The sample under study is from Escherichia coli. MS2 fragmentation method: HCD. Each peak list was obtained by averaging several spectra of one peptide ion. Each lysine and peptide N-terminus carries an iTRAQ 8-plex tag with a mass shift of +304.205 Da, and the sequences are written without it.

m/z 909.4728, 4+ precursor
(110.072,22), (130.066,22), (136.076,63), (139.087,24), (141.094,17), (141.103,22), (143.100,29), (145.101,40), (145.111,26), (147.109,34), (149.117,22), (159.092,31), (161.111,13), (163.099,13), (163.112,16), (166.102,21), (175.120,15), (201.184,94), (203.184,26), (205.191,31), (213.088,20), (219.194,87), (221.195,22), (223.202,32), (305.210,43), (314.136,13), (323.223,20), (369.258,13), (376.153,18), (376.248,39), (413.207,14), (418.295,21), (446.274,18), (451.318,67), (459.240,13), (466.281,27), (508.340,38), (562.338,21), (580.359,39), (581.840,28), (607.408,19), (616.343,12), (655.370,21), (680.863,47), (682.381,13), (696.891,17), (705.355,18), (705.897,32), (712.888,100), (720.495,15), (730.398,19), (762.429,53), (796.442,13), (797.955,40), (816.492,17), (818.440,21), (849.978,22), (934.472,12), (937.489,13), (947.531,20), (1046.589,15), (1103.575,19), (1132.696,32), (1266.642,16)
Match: AWFNNVETKPGQGFPTDWENQEK (high)
Mods: only the fixed ones
Elemental formula: C144[13C]21H244N41[15N]3O48
Theoretical neutral mass: 3633.8620 Da
Matched intensity: 17%
Backbone bonds with an ion: 7 of 22
From protein: Respiratory nitrate reductase 1 beta chain (narH, P11349)
Residues whose order the peaks leave open: F3-N5, V6-T8, P10-Q21
Annotated peaks:
(110.072,22) (unknown), (130.066,22) (unknown), (136.076,63) (unknown), (139.087,24) (unknown), (141.094,17) (unknown), (141.103,22) (unknown), (143.100,29) (unknown), (145.101,40) (unknown), (145.111,26) (unknown), (147.109,34) (unknown), (149.117,22) (unknown), (159.092,31) (imm(W)), (161.111,13) (unknown), (163.099,13) (unknown), (163.112,16) (unknown), (166.102,21) (unknown), (175.120,15) (unknown), (201.184,94) (unknown), (203.184,26) (unknown), (205.191,31) (unknown), (213.088,20) (unknown), (219.194,87) (unknown), (221.195,22) (unknown), (223.202,32) (unknown), (305.210,43) (intact tag), (314.136,13) (unknown), (323.223,20) (unknown), (369.258,13) (unknown), (376.153,18) (unknown), (376.248,39) (b1), (413.207,14) (unknown), (418.295,21) (unknown), (446.274,18) (unknown), (451.318,67) (y1), (459.240,13) (unknown), (466.281,27) (unknown), (508.340,38) (unknown), (562.338,21) (b2), (580.359,39) (y2), (581.840,28) (unknown), (607.408,19) (unknown), (616.343,12) (unknown), (655.370,21) (unknown), (680.863,47) (unknown), (682.381,13) (unknown), (696.891,17) (unknown), (705.355,18) (unknown), (705.897,32) (unknown), (712.888,100) (unknown), (720.495,15) (unknown), (730.398,19) (unknown), (762.429,53) (unknown), (796.442,13) (unknown), (797.955,40) (unknown), (816.492,17) (unknown), (818.440,21) (unknown), (849.978,22) (b9++), (934.472,12) (y5-NH3), (937.489,13) (b5), (947.531,20) (unknown), (1046.589,15) (unknown), (1103.575,19) (unknown), (1132.696,32) (unknown), (1266.642,16) (b8)